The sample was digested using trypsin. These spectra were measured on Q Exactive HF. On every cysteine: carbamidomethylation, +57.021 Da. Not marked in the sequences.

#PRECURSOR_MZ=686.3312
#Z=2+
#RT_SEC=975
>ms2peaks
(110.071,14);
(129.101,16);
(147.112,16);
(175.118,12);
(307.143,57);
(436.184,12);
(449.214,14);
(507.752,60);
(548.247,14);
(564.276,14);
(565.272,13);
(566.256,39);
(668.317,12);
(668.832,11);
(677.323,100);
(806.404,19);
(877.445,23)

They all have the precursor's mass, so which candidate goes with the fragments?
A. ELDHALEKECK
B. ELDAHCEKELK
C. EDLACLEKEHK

Final answer: A, ELDHALEKECK.

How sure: secure
Peaks accounted for: immonium H = 110.071, y1-H2O = 129.101, y1 = 147.112, y2 = 307.143, y3 = 436.184, y8++ = 507.752, b5-H2O = 548.247, y4 = 564.276, y9++ = 565.272, b5 = 566.256, parent-H2O++ = 677.323, y6 = 806.404, y7 = 877.445